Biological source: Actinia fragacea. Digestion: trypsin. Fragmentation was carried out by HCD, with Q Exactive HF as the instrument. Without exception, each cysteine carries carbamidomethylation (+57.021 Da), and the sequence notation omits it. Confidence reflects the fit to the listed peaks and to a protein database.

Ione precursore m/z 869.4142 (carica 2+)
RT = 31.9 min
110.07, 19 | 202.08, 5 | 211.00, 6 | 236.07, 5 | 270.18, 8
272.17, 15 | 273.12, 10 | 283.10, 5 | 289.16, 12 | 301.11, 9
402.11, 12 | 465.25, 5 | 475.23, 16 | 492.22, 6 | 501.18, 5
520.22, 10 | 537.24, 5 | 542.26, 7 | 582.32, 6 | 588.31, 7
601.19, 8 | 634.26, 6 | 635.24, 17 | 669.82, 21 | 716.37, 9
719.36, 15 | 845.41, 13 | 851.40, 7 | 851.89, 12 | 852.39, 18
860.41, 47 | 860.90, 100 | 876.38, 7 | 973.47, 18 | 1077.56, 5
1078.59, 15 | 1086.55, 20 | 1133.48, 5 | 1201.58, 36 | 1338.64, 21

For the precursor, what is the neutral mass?
1736.814 Da, found by subtracting 1.00728 from the m/z and multiplying the difference by 2.

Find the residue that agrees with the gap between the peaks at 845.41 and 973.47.
A residue mass of 128.06, that of glutamine (Q), matches the observed gap of 128.06.

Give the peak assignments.
ion	m/z
prec-NH3(2+)	860.90
prec-H2O(2+)	860.41
y11	1201.58
y12(2+)	669.82
y12	1338.64
y10	1086.55
imm H	110.07
y9	973.47
b6-NH3	635.24
y5	475.23
y13(2+)	719.36
y8	845.41
y3	289.16
b5-NH3	520.22
a3	273.12
y7	716.37
b3	301.11
y6	588.31
b8-NH3	876.38
b6-H2O	634.26
b10-NH3	1133.48
b3-H2O	283.10
internal-VHDL	465.25
b5	537.24

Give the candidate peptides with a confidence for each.
QGDVHDLQEQLGEGGR [confident]